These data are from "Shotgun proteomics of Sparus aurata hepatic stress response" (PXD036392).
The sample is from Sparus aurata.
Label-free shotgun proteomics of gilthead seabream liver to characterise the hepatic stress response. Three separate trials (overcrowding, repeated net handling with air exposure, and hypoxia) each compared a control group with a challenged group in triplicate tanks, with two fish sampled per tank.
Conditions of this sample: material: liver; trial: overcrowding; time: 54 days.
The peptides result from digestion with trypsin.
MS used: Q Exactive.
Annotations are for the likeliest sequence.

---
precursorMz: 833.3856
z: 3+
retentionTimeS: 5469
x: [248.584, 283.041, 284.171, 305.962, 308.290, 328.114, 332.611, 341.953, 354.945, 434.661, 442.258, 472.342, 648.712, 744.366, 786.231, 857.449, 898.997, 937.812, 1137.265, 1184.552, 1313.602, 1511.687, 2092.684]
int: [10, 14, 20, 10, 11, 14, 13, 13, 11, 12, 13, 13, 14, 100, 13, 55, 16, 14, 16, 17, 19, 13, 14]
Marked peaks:
* 284.171 = y(2)
* 328.114 = int(PDD)
* 744.366 = b(6)
* 857.449 = b(7)
* 1184.552 = b(10)
* 1313.602 = b(11)
Assignment: RFPVEDIPDDEQEC[+57.0215]ANWLHK, 90%
PTMs: carbamidomethylation on C14; Precursor error: +0.7 ppm; Matched intensity: 51%; Species: Sparus aurata